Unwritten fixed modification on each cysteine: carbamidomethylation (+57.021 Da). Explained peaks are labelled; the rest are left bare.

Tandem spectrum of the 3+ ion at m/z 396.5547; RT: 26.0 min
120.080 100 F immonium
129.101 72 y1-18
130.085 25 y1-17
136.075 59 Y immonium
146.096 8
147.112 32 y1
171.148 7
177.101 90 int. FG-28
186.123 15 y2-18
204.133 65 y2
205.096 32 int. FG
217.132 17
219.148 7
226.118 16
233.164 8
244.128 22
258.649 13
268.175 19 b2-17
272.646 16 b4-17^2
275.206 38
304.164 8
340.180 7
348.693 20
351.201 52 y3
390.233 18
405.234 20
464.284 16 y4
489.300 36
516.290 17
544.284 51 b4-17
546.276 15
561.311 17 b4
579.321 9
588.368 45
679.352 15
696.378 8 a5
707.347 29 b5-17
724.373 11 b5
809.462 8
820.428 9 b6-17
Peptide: KRFEYLFGK (confidence 0.99)
Modified residues: none
Chemical formula: C58H86N14O13
Calculated mass: 1186.6499 Da
Mass error: -6.4 ppm
Cleavages seen: 5 of 8
From protein: Uncharacterized protein (Fjoh_0753, A5FLY1)
Position in protein: 101-109
Observed mass: 1186.642 Da
Order taken from the database: K1-E4

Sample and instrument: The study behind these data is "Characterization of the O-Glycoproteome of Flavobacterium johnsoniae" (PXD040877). Species sampled: Flavobacterium johnsoniae UW101. The sample: strain: UW101; material: soluble fraction; extract: SDS-PAGE gel bands, trypsin digest. Protein digestion was performed with trypsin. Instrument for these spectra: Orbitrap Fusion Lumos.